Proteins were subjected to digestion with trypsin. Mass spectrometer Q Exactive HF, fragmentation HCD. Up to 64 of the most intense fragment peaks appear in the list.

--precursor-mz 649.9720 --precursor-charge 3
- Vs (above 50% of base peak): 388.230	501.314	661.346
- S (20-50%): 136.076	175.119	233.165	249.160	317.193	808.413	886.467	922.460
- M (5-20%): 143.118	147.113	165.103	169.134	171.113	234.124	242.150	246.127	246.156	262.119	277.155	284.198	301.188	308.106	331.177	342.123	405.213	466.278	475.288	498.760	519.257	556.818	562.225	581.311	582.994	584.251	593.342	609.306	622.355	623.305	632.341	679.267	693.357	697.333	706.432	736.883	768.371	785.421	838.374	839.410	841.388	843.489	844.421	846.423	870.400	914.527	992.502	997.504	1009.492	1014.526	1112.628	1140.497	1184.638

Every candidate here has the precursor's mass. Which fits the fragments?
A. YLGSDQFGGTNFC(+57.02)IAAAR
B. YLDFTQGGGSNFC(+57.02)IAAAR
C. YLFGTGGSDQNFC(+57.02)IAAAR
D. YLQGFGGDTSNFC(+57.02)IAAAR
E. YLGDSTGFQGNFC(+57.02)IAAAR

D. Matched fragment ions of the b and y series: 11 for A, 13 for B, 11 for C, 15 for D and 12 for E.

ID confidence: 0.99
Peak assignments:
175.119	y1
246.156	y2
317.193	y3
388.230	y4
501.314	y5
661.346	y6
331.177	y6++
808.413	y7
922.460	y8
1009.492	y9
277.155	b2
405.213	b3
609.306	b5
838.374	b8
1140.497	b11
249.160	a2
581.311	a5
234.124	NF-CO internal
242.150	LQ internal
262.119	NF internal
308.106	FC(+57.02) internal
136.076	imm(Y)